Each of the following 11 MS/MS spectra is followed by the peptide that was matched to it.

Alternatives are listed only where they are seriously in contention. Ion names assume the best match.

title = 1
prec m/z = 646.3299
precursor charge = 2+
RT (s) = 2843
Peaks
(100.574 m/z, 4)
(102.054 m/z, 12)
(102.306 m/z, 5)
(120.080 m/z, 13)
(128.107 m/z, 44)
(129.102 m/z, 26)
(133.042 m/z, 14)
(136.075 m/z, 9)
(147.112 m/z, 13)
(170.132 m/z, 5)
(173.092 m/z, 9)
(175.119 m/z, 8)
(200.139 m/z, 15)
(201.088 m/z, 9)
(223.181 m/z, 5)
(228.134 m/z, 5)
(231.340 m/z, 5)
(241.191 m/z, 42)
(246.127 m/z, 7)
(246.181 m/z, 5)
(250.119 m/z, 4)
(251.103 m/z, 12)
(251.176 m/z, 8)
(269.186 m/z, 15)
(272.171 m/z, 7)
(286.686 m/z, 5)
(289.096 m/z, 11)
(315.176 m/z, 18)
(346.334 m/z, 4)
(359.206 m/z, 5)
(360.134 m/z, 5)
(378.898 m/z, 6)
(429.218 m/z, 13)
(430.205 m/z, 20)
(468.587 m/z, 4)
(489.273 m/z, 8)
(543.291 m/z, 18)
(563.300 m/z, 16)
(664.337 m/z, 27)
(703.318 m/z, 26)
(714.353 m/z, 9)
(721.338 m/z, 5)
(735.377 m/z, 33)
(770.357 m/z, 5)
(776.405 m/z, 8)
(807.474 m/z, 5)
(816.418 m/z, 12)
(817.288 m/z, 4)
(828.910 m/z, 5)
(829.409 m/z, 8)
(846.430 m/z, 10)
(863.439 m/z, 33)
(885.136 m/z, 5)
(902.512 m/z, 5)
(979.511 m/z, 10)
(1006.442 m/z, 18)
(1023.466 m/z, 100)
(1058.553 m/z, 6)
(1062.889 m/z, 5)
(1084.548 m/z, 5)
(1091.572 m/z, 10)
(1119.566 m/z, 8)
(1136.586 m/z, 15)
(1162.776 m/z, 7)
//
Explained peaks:
* 120.08 = immonium F
* 128.11 = a1
* 133.04 = immonium C(cam)
* 173.09 = internal-AT
* 175.12 = y1
* 241.19 = a2
* 251.18 = b2-H2O
* 269.19 = b2
* 272.17 = y2
* 289.10 = internal-C[Carbamidomethyl]Q
* 359.21 = y3
* 360.13 = internal-C[Carbamidomethyl]QA
* 429.22 = b3
* 563.30 = y5
* 664.34 = y6
* 735.38 = y7
* 863.44 = y8
* 1006.44 = y9-NH3
* 1023.47 = y9
Possible peptides: {"[Acetyl]-LIC[Carbamidomethyl]QATGFSPR": "99%"}
Modified residues: acetylation on the N-terminus and carbamidomethylation on C3 | Chemical formula: C56H90N16O17S | Explained intensity: 51% | Cleavages seen: 8 of 10 | Residues whose order the peaks leave open: L1-I2, G7-F8

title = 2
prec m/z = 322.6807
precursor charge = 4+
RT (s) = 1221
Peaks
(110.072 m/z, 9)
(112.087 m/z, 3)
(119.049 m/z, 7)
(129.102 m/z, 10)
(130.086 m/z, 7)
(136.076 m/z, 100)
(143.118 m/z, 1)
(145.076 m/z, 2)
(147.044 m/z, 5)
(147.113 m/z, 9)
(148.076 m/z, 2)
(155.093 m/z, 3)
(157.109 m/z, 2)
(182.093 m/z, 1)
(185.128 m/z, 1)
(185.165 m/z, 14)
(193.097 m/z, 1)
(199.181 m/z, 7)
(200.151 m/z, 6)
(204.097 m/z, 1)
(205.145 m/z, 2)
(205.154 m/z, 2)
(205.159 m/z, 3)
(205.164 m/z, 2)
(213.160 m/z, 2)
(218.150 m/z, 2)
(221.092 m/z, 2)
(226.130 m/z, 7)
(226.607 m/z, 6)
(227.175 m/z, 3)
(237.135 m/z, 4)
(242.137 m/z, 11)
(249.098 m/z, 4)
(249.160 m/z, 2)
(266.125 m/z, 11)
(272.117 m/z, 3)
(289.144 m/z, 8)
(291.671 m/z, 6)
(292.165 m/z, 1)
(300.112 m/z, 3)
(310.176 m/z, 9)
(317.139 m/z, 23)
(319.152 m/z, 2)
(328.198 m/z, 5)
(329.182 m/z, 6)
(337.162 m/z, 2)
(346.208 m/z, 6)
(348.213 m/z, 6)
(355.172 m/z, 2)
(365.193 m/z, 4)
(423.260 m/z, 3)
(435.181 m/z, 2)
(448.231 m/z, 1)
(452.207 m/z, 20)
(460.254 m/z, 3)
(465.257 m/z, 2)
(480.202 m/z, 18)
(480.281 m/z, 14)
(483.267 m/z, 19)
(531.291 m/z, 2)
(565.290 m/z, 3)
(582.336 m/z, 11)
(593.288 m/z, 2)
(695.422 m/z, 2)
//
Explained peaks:
* 110.07 = immonium H
* 112.09 = immonium R-NH3
* 129.10 = y1-H2O
* 130.09 = y1-NH3
* 136.08 = immonium Y
* 147.11 = y1
* 185.17 = internal-LV-CO
* 199.18 = internal-LL-CO
* 213.16 = internal-LV
* 218.15 = y2
* 227.18 = internal-LL
* 237.14 = internal-VH
* 242.14 = y4(2+)
* 266.13 = internal-HQ
* 289.14 = a2
* 291.67 = y5(2+)
* 300.11 = b2-NH3
* 317.14 = b2
* 328.20 = y3-H2O
* 329.18 = y3-NH3
* 337.16 = internal-HQA
* 346.21 = y3
* 348.21 = y6(2+)
* 365.19 = internal-VHQ
* 452.21 = a3
* 465.26 = y4-H2O
* 480.20 = b3
* 483.27 = y4
* 565.29 = a4
* 582.34 = y5
* 593.29 = b4
* 695.42 = y6
Possible peptides: {"RC[Carbamidomethyl]YLLVHQAK": "99%"}
Modified residues: carbamidomethylation on C2 | Chemical formula: C57H94N18O14S | Explained intensity: 76% | Cleavages seen: 8 of 9 | Residues whose order the peaks leave open: R1-C2

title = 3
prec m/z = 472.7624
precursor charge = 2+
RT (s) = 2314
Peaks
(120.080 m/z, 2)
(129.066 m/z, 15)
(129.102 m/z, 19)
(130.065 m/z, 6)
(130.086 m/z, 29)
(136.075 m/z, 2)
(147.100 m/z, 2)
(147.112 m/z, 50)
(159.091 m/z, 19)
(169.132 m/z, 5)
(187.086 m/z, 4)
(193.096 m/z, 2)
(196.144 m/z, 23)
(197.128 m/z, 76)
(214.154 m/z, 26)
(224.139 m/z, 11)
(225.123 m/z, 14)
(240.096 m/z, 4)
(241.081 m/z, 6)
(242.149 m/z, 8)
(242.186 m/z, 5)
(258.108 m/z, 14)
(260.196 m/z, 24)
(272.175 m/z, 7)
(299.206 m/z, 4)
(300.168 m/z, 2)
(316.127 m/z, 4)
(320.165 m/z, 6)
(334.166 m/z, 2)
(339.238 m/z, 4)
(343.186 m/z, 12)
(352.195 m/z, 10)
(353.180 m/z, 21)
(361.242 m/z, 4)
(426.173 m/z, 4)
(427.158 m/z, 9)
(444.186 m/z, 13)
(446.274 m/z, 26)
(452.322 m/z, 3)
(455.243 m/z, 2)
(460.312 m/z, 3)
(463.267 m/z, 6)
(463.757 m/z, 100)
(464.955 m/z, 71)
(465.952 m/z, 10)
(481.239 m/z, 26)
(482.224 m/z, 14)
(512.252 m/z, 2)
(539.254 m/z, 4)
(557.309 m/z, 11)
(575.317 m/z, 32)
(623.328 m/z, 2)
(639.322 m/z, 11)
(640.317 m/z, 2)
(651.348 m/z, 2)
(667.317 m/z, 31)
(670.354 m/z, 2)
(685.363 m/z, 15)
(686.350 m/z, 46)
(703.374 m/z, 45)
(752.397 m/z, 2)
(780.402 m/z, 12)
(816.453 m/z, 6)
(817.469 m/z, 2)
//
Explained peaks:
* 129.10 = y1-H2O
* 130.09 = y1-NH3
* 147.11 = y1
* 159.09 = immonium W
* 214.15 = a2
* 224.14 = b2-H2O
* 225.12 = b2-NH3
* 242.15 = b2
* 242.19 = y2-H2O
* 258.11 = internal-QQ[Deamidated]
* 260.20 = y2
* 272.18 = internal-WI-CO
* 300.17 = internal-WI
* 316.13 = internal-Q[Deamidated]W
* 352.20 = y5(2+)
* 353.18 = b3-NH3
* 444.19 = internal-QQ[Deamidated]W
* 446.27 = y3
* 463.76 = precursor-H2O(2+)
* 481.24 = b4-H2O
* 482.22 = b4-NH3
* 557.31 = y4-H2O
* 575.32 = y4
* 667.32 = b5-H2O
* 686.35 = y5-NH3
* 703.37 = y5
* 780.40 = b6-H2O
* 816.45 = y6
Possible peptides: {"QIQQ[Deamidated]WIK": "99%"}
Modified residues: deamidation on Q4 | Chemical formula: C44H69N11O12 | Explained intensity: 66% | Cleavages seen: 6 of 6 | Residues whose order the peaks leave open: none

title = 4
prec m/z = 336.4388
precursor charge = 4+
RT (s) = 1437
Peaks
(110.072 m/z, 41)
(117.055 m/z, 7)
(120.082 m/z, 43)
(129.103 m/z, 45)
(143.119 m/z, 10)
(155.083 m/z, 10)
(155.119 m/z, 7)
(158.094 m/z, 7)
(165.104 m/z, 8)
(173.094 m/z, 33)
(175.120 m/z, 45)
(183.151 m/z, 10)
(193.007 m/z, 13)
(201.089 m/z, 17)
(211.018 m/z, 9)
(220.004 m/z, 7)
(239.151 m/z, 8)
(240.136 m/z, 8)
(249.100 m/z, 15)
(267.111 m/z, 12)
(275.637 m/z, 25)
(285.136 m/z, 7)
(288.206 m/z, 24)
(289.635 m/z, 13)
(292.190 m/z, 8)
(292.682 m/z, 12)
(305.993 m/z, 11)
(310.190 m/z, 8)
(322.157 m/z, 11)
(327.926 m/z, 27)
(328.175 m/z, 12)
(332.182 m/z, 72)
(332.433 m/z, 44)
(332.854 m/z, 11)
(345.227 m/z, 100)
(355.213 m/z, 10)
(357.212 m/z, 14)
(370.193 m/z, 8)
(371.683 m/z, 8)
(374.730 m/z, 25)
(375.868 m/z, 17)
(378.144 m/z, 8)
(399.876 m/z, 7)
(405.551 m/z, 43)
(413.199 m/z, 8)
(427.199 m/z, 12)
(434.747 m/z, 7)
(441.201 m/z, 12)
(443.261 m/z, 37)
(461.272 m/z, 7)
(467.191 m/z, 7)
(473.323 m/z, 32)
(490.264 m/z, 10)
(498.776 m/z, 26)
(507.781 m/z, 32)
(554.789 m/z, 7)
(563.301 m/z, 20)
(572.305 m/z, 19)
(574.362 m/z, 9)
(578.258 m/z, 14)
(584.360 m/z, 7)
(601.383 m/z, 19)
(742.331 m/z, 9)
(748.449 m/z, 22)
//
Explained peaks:
* 110.07 = immonium H
* 120.08 = immonium F
* 158.09 = y1-NH3
* 173.09 = internal-AE-CO
* 175.12 = y1
* 201.09 = internal-AE
* 249.10 = internal-EH-H2O
* 267.11 = internal-EH
* 285.14 = internal-HF
* 288.21 = y2
* 289.64 = b5-NH3(2+)
* 292.68 = y5-NH3(2+)
* 332.18 = precursor-NH3(4+)
* 332.43 = precursor-NH3(4+) M+1
* 345.23 = y3
* 371.68 = b6(2+)
* 374.73 = y6(2+)
* 405.55 = y10(3+)
* 413.20 = internal-HFQ
* 427.20 = b7-NH3(2+)
* 434.75 = y7-NH3(2+)
* 441.20 = b4-NH3
* 443.26 = y7(2+)
* 467.19 = internal-AEEH
* 473.32 = y4
* 498.78 = y8-H2O(2+)
* 507.78 = y8(2+)
* 563.30 = y9-H2O(2+)
* 572.31 = y9(2+)
* 578.26 = b5-NH3
* 584.36 = y5-NH3
* 601.38 = y5
* 748.45 = y6
Possible peptides: {"KAEEHFQKGLR": "99%"}
Modified residues: none | Chemical formula: C59H95N19O17 | Explained intensity: 70% | Cleavages seen: 10 of 10 | Residues whose order the peaks leave open: none

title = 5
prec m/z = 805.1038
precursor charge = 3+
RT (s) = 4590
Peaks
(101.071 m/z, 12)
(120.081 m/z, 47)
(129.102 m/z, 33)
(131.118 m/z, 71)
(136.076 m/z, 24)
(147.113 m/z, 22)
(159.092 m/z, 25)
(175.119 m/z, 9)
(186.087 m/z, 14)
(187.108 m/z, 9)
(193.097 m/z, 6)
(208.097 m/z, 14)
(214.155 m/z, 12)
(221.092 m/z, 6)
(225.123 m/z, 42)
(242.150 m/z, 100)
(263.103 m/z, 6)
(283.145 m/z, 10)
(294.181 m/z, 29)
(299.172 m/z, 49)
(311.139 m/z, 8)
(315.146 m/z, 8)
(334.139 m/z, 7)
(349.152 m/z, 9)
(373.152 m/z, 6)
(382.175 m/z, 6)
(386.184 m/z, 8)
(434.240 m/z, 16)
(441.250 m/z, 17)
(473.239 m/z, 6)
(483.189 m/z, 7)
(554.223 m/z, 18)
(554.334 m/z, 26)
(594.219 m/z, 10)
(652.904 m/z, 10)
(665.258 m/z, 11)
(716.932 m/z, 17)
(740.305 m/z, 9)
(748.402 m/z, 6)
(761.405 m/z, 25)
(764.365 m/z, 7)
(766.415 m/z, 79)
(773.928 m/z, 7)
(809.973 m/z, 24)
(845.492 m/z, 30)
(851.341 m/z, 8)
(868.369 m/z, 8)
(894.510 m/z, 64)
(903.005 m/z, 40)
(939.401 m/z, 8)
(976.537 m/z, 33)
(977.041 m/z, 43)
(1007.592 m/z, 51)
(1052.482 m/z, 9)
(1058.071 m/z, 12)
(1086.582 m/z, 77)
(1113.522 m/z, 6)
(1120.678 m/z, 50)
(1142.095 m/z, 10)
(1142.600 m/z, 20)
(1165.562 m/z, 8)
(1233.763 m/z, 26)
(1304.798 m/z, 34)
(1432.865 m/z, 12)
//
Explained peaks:
* 101.07 = immonium Q
* 120.08 = immonium F
* 129.10 = y1-H2O
* 136.08 = immonium Y
* 147.11 = y1
* 159.09 = immonium W
* 186.09 = internal-QG
* 193.10 = internal-GY-CO
* 214.16 = a2
* 221.09 = internal-GY
* 225.12 = b2-NH3
* 242.15 = b2
* 263.10 = internal-FD
* 283.15 = internal-YF-CO
* 294.18 = y2
* 299.17 = b3
* 311.14 = internal-YF
* 315.15 = internal-WQ
* 334.14 = internal-FDA
* 349.15 = internal-QGY
* 373.15 = internal-DAW
* 386.18 = internal-AWQ
* 441.25 = y3
* 473.24 = internal-PDIF
* 483.19 = internal-GYFD
* 554.33 = y4
* 652.90 = y11(2+)
* 716.93 = y12(2+)
* 748.40 = y6-H2O
* 766.42 = y6
* 809.97 = y13(2+)
* 845.49 = y14(2+)
* 894.51 = y7
* 903.01 = y15(2+)
* 976.54 = y16(2+)
* 977.04 = y16(2+) M+1
* 1007.59 = y8
* 1058.07 = y17(2+)
* 1086.58 = y18(2+)
* 1120.68 = y9
* 1142.10 = y19-NH3(2+)
* 1142.60 = y19-NH3(2+) M+1
* 1233.76 = y10
* 1304.80 = y11
* 1432.87 = y12
Possible peptides: {"IQGYFDAWQALLIKPDIFFK": "99%"}
Modified residues: none | Chemical formula: C120H173N25O28 | Explained intensity: 82% | Cleavages seen: 17 of 19 | Residues whose order the peaks leave open: I1-Q2, P15-D16

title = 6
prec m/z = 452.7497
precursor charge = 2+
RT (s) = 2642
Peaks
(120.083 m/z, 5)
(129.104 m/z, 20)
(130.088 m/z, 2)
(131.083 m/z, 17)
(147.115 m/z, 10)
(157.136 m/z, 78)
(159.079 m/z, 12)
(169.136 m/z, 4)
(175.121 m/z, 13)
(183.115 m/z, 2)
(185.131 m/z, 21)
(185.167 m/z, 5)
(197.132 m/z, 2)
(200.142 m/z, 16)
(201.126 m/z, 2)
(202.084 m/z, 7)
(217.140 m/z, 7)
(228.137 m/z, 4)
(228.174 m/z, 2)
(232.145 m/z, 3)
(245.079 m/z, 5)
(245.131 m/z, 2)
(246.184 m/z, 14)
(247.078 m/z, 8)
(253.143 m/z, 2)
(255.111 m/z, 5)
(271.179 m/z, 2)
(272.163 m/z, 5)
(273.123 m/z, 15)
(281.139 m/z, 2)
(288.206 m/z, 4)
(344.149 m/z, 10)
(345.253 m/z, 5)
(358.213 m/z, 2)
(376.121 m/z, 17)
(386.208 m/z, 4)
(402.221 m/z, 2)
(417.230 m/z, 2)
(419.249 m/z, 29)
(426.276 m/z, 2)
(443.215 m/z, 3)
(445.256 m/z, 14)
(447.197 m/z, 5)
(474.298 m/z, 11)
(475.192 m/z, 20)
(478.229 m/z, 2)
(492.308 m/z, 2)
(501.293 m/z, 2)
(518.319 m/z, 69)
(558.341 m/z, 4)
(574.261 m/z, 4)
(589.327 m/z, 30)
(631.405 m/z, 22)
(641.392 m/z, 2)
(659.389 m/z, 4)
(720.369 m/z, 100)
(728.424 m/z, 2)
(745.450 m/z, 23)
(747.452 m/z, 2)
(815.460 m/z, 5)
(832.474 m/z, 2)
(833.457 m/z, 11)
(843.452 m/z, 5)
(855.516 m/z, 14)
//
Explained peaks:
* 131.08 = a2
* 159.08 = b2
* 175.12 = y1
* 245.13 = a3
* 255.11 = b3-H2O
* 271.18 = y2-NH3
* 273.12 = b3
* 288.21 = y2
* 358.21 = a4
* 386.21 = b4
* 402.22 = y3-NH3
* 419.25 = y3
* 501.29 = y4-NH3
* 518.32 = y4
* 631.41 = y5
* 728.42 = y6-NH3
* 745.45 = y6
* 815.46 = y7-NH3
* 832.47 = y7
Possible peptides: {"ASNIVMLR as its M+1 isotope": "90%"}
Modified residues: none | Chemical formula: C38H70N12O11S | Explained intensity: 32% | Cleavages seen: 7 of 7 | Residues whose order the peaks leave open: none

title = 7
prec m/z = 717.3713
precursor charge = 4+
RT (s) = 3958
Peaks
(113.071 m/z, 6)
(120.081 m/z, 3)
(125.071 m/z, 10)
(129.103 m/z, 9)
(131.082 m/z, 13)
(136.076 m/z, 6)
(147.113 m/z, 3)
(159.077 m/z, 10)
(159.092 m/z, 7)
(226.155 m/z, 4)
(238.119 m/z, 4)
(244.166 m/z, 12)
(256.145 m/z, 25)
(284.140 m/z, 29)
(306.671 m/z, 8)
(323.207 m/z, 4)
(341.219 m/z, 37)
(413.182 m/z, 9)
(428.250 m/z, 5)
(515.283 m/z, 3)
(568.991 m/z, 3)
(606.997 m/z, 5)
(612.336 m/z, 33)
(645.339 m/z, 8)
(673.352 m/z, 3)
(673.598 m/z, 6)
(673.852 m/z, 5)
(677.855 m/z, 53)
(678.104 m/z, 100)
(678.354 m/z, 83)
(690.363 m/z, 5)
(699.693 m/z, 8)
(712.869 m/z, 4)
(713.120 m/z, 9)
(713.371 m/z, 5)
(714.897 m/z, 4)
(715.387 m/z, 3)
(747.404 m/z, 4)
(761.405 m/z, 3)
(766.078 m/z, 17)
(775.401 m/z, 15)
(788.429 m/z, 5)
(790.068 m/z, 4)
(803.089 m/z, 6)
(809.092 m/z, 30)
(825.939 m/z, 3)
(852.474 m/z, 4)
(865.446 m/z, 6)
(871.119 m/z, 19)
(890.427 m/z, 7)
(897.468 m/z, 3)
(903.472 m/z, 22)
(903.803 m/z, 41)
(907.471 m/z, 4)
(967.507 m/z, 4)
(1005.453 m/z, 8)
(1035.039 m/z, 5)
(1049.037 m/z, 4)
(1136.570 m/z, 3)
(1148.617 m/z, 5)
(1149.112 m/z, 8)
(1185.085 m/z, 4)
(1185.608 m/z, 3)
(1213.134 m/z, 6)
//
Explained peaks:
* 120.08 = immonium F
* 129.10 = y1-H2O
* 131.08 = a2
* 136.08 = immonium Y
* 147.11 = y1
* 159.08 = b2
* 159.09 = immonium W
* 226.16 = y2-H2O
* 238.12 = b3-H2O
* 244.17 = y2
* 306.67 = y6(2+)
* 323.21 = y3-H2O
* 341.22 = y3
* 413.18 = internal-PWE
* 428.25 = y4
* 515.28 = y5
* 612.34 = y6
* 677.86 = y23(4+)
* 678.10 = y23(4+) M+1
* 678.35 = y23(4+) M+2
* 690.36 = y17(3+)
* 712.87 = precursor-H2O(4+)
* 713.12 = precursor-NH3(4+)
* 713.37 = precursor-NH3(4+) M+1
* 766.08 = y20(3+)
* 775.40 = y7
* 809.09 = y21(3+)
* 871.12 = y22(3+)
* 890.43 = y8
* 897.47 = y15(2+)
* 903.47 = y23(3+)
* 903.80 = y23(3+) M+1
* 1005.45 = y9
* 1148.62 = y20(2+)
* 1149.11 = y20(2+) M+1
* 1213.13 = y21(2+)
Possible peptides: {"GTPWEGGLFKLRMLFKDDYPSSPPK": "99%"}
Modified residues: none | Chemical formula: C134H200N32O36S | Explained intensity: 77% | Cleavages seen: 15 of 24 | Residues whose order the peaks leave open: G1-T2, G6-L8, F9-K10, L11-K16

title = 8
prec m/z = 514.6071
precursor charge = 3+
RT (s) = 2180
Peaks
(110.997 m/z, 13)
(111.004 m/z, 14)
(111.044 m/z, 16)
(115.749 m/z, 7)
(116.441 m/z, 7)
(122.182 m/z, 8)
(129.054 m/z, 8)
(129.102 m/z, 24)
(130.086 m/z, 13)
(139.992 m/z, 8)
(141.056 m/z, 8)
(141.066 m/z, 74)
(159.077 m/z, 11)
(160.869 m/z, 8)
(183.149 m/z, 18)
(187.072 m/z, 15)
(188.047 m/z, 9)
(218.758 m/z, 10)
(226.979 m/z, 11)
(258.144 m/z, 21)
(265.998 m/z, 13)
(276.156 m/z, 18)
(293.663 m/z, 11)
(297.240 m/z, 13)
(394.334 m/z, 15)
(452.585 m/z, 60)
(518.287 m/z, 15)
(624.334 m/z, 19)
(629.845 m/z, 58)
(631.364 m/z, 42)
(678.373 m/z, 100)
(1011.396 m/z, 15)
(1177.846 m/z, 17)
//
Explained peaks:
* 129.10 = y1-H2O
* 130.09 = y1-NH3
* 159.08 = a2
* 187.07 = b2
* 258.14 = y2-H2O
* 276.16 = y2
* 452.59 = y12(3+)
* 518.29 = y4
* 624.33 = internal-PPATEK
* 629.85 = y11(2+)
* 631.36 = y5
* 678.37 = y12(2+)
Possible peptides: {"ADPPATEKTLLEEK": "90%"}
Modified residues: none | Chemical formula: C67H112N16O25 | Explained intensity: 57% | Cleavages seen: 5 of 13 | Residues whose order the peaks leave open: A1-D2, P4-T9, L11-E12, E13-K14

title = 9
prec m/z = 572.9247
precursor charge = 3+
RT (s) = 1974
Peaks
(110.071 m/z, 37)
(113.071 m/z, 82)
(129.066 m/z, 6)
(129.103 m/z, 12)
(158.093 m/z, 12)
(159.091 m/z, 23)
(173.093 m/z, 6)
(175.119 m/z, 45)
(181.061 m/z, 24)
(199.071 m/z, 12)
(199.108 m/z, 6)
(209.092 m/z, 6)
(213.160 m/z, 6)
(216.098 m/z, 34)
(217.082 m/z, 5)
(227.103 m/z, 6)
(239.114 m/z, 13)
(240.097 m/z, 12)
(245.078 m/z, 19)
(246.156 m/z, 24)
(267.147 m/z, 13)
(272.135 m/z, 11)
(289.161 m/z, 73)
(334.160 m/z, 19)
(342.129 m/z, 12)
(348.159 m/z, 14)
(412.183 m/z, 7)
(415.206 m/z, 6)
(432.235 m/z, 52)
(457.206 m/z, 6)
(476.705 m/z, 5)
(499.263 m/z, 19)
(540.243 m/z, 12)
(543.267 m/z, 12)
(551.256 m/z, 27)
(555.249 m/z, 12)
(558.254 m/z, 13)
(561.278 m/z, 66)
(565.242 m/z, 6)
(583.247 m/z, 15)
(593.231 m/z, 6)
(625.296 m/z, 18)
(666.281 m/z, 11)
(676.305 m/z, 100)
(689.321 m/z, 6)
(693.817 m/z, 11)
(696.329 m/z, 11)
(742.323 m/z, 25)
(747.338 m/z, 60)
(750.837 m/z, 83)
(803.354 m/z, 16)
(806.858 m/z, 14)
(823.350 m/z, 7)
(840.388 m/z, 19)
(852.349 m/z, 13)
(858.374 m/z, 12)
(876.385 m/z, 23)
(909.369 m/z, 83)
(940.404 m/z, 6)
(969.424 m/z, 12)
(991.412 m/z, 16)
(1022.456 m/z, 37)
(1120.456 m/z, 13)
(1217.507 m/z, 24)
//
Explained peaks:
* 158.09 = y1-NH3
* 159.09 = immonium W
* 175.12 = y1
* 240.10 = b2-H2O
* 246.16 = y2
* 272.14 = y4-H2O(2+)
* 342.13 = internal-PED
* 412.18 = b7-H2O(2+)
* 415.21 = y3-NH3
* 432.24 = y3
* 476.71 = b8-H2O(2+)
* 543.27 = y4-H2O
* 561.28 = y4
* 676.31 = y5
* 747.34 = y6
* 858.37 = y7-H2O
* 876.39 = y7
* 991.41 = y8
* 1120.46 = y9
* 1217.51 = y10
Possible peptides: {"[Acetyl]-SQNKPEDEADEWAR": "90%"}
Modified residues: acetylation on the N-terminus | Chemical formula: C71H105N21O29 | Explained intensity: 38% | Cleavages seen: 10 of 13 | Residues whose order the peaks leave open: S1-K4

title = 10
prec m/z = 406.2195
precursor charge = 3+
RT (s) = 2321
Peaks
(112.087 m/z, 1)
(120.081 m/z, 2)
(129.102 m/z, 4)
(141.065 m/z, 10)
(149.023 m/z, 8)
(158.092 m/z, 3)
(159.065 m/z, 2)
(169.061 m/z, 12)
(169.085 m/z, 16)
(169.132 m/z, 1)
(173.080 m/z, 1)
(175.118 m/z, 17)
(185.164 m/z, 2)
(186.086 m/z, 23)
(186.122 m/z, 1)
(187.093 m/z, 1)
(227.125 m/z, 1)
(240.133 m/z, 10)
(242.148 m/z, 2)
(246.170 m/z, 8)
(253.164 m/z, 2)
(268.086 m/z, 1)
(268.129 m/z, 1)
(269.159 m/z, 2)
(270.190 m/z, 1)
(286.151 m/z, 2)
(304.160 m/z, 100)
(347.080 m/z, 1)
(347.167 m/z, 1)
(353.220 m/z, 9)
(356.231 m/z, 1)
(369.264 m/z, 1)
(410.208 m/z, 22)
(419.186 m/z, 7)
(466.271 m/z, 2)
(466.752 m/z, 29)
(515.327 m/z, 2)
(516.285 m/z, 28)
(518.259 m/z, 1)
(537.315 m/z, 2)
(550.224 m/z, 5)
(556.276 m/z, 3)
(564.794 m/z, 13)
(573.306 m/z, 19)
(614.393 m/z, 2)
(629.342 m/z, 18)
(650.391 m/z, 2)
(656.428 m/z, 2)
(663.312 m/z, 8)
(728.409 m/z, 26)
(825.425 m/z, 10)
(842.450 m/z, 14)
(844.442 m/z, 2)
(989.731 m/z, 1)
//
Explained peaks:
* 112.09 = immonium R-NH3
* 158.09 = a2
* 169.06 = b2-NH3
* 175.12 = y1
* 186.09 = b2
* 268.13 = b3-NH3
* 269.16 = b5-NH3(2+)
* 270.19 = internal-IR
* 286.15 = y2-H2O
* 304.16 = y2
* 410.21 = y6(2+)
* 419.19 = y3
* 466.75 = y7(2+)
* 516.29 = y8(2+)
* 537.32 = b5-NH3
* 550.22 = y4
* 564.79 = y9-NH3(2+)
* 573.31 = y9(2+)
* 650.39 = b6-NH3
* 663.31 = y5
Possible peptides: {"ANVIRLMDER": "99%"}
Modified residues: none | Chemical formula: C50H89N17O16S | Explained intensity: 64% | Cleavages seen: 9 of 9 | Residues whose order the peaks leave open: none

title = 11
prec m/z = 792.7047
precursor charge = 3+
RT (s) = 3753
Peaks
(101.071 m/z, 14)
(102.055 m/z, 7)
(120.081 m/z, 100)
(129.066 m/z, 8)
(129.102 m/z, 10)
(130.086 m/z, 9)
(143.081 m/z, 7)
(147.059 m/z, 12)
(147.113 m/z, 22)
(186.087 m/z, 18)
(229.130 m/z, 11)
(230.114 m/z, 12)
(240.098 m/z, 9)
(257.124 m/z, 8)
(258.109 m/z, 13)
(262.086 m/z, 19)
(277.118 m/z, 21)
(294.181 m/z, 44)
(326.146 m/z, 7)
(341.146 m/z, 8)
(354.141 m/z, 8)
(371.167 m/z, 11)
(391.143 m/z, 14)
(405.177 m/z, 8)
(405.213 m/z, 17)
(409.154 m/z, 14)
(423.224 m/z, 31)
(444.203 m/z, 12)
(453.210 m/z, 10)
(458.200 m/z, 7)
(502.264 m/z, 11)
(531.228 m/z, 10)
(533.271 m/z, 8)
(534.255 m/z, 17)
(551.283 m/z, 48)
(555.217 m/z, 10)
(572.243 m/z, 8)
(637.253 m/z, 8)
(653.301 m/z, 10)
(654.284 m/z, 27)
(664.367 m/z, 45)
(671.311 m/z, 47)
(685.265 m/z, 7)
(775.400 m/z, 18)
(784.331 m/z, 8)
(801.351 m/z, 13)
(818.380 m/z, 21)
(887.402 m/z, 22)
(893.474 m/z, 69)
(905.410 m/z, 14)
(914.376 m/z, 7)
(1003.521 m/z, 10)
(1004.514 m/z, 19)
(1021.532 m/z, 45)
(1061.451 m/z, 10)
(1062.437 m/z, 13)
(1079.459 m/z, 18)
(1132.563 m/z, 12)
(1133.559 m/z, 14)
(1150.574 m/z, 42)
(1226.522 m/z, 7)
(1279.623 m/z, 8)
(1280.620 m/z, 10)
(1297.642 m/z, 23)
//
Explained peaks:
* 101.07 = immonium Q
* 102.06 = immonium E
* 120.08 = immonium F
* 129.07 = internal-GA
* 129.10 = y1-H2O
* 130.09 = y1-NH3
* 147.11 = y1
* 186.09 = internal-AN
* 230.11 = internal-QT
* 240.10 = internal-EQ-H2O
* 258.11 = internal-EQ
* 277.12 = internal-FE
* 294.18 = y2
* 405.18 = internal-FEQ
* 405.21 = y3-H2O
* 423.22 = y3
* 502.26 = y8-H2O(2+)
* 533.27 = y4-H2O
* 534.26 = y4-NH3
* 551.28 = y4
* 664.37 = y5
* 775.40 = y6-NH3
* 893.47 = y7
* 1003.52 = y8-H2O
* 1004.51 = y8-NH3
* 1021.53 = y8
* 1061.45 = b11-H2O
* 1062.44 = b11-NH3
* 1079.46 = b11
* 1132.56 = y9-H2O
* 1133.56 = y9-H2O M+1
* 1150.57 = y9
* 1226.52 = b12
* 1279.62 = y10-H2O
* 1280.62 = y10-NH3
* 1297.64 = y10
Possible peptides: {"[Carbamyl]-AGGANSNVFSMFEQTQIQEFK": "90%"}
Modified residues: carbamylation on the N-terminus | Chemical formula: C103H154N28O35S | Explained intensity: 69% | Cleavages seen: 9 of 20 | Residues whose order the peaks leave open: A1-M11, T15-Q16

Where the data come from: Organism of origin: Homo sapiens. Protein cleavage by trypsin. Ion dissociation was performed by HCD.